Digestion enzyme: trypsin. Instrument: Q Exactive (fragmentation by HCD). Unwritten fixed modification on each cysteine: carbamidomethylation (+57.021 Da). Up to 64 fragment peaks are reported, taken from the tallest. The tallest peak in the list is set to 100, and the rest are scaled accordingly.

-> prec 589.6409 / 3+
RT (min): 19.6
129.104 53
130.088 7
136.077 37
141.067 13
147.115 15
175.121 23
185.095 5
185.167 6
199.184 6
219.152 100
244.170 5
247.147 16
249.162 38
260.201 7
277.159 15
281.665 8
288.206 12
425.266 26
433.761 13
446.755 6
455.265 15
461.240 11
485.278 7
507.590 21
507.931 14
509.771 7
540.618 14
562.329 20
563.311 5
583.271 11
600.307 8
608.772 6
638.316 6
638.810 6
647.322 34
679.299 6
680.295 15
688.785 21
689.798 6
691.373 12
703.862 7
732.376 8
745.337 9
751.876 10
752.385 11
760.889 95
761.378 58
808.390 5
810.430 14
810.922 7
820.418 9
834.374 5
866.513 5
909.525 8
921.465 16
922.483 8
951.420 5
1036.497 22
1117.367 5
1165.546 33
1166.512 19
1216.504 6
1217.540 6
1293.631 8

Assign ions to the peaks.
175.121,y1
219.152,a2
247.147,b2
281.665,y4++
288.206,y2
425.266,y3
461.240,y7++
507.590,y13+++
540.618,y14+++
562.329,y4
583.271,y9++
638.316,y10-H2O++
638.810,y10-NH3++
647.322,y10++
691.373,y5
703.862,y11++
732.376,y12++
751.876,y13-H2O++
752.385,y13-NH3++
760.889,y13++
810.430,y14++
820.418,y6
921.465,y7
1036.497,y8
1165.546,y9
1293.631,y10

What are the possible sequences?
FVGGIKEDTEEHHLR [secure, 99%]